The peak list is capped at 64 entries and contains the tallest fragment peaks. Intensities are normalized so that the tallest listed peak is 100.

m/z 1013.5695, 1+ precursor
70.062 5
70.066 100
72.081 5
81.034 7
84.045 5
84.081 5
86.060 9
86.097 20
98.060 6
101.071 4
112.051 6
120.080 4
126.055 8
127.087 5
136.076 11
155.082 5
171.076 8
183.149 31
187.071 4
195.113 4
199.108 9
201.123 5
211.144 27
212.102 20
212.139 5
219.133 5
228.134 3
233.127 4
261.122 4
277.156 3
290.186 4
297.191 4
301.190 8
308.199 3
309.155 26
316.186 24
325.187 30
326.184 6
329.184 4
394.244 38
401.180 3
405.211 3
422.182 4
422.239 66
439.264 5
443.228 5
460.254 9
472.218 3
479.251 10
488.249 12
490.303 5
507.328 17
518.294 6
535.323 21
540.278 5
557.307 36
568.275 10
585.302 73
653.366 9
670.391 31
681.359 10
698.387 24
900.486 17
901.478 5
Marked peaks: 219.133 y2 +TV, 316.186 y3 +P, 479.251 y4 +Y, 900.486 y8, 211.144 b2 +LP, 308.199 b3 +P, 422.239 b4 +N, 535.323 b5 +L, 698.387 b6 +Y, 201.123 y2-H2O, 405.211 b4-NH3, 518.294 b5-NH3, 681.359 b6-NH3, 183.149 a2, 394.244 a4, 507.328 a5, 670.391 a6, 195.113 internal PP, 199.108 internal PT, 212.102 internal PN, 228.134 internal NL, 233.127 internal YP-CO, 261.122 internal YP, 277.156 internal LY, 309.155 internal PPN, 325.187 internal PNL, 488.249 internal PNLY, 585.302 internal PPNLY, 70.066 imm(P), 72.081 imm(V), 86.097 imm(L/I), 136.076 imm(Y)
Match: LPPNLYPTV (99%)
Modifications: none; Elemental formula: C49H76N10O13; Calculated mass: 1012.5593 Da; Intensity explained: 76%; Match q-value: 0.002; Order not shown by the fragments: T8-V9

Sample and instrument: Species sampled: Homo sapiens. Sample details: material: kidney tumour tissue; clinical group: renal cell carcinoma; extract: HLA class I immunopeptides (W6/32 immunoprecipitation); fraction: 4. These are peptides measured without any protease digest. The mass spectrometer used for acquisition was Q Exactive HF.